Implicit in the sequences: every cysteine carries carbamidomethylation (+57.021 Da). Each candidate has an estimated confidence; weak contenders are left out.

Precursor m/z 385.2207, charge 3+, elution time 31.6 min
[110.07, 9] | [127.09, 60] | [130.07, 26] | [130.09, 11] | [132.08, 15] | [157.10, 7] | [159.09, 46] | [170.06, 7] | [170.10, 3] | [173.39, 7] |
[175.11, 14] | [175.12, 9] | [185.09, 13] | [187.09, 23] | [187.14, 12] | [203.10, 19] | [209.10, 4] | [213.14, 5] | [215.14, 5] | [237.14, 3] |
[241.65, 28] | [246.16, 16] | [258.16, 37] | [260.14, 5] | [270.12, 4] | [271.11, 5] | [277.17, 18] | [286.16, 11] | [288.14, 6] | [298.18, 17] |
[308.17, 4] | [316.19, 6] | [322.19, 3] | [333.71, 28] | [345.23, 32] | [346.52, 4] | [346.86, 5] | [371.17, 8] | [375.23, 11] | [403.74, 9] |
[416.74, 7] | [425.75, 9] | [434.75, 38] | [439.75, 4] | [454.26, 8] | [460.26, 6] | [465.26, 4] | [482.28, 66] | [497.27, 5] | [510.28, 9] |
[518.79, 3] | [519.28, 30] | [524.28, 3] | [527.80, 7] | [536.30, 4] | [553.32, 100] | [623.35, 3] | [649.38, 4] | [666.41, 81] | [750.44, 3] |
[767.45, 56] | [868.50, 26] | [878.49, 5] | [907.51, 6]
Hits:
  VWTTLAHVAR (firm, 99%)
PTMs: none
Monoisotopic mass: 1152.6404 Da
Precursor mass error: -0.1 ppm
Share of listed intensity explained: 76%
Cleavages seen: 9 of 9
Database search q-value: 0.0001
Protein match: Acyl-CoA dehydrogenase (acdA2, A0A0D8FYM8)
Taxon: Ferrimicrobium acidiphilum
Neutral mass: 1152.640 Da
Fragment matches:
[110.07, 9] [imm H] | [127.09, 60] [?] | [130.07, 26] [?] | [130.09, 11] [?] | [132.08, 15] [?] | [157.10, 7] [?] | [159.09, 46] [imm W] | [170.06, 7] [?] | [170.10, 3] [?] | [173.39, 7] [?] |
[175.11, 14] [TT-CO internal] | [175.12, 9] [y1+] | [185.09, 13] [TT-H2O internal] | [187.09, 23] [?] | [187.14, 12] [TL-CO internal] | [203.10, 19] [TT internal] | [209.10, 4] [AH internal] | [213.14, 5] [?] | [215.14, 5] [TL internal] | [237.14, 3] [HV internal] |
[241.65, 28] [y4++] | [246.16, 16] [y2+] | [258.16, 37] [a2+] | [260.14, 5] [WT-CO internal] | [270.12, 4] [WT-H2O internal] | [271.11, 5] [?] | [277.17, 18] [y5++] | [286.16, 11] [b2+] | [288.14, 6] [WT internal] | [298.18, 17] [TTL-H2O internal] |
[308.17, 4] [AHV internal] | [316.19, 6] [TTL internal] | [322.19, 3] [LAH internal] | [333.71, 28] [y6++] | [345.23, 32] [y3+] | [346.52, 4] [?] | [346.86, 5] [?] | [371.17, 8] [?] | [375.23, 11] [y7-H2O++] | [403.74, 9] [?] |
[416.74, 7] [?] | [425.75, 9] [y8-H2O++] | [434.75, 38] [y8++] | [439.75, 4] [?] | [454.26, 8] [?] | [460.26, 6] [?] | [465.26, 4] [y4-NH3+] | [482.28, 66] [y4+] | [497.27, 5] [?] | [510.28, 9] [?] |
[518.79, 3] [y9-H2O++] | [519.28, 30] [y9-NH3++] | [524.28, 3] [?] | [527.80, 7] [y9++] | [536.30, 4] [y5-NH3+] | [553.32, 100] [y5+] | [623.35, 3] [?] | [649.38, 4] [y6-NH3+] | [666.41, 81] [y6+] | [750.44, 3] [?] |
[767.45, 56] [y7+] | [868.50, 26] [y8+] | [878.49, 5] [?] | [907.51, 6] [?]

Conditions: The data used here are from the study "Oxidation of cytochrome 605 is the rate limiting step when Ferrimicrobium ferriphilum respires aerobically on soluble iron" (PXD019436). The sample was taken from Ferrimicrobium acidiphilum DSM 19497. The protease here was trypsin. MS instrument: Orbitrap Fusion | fragmentation: HCD.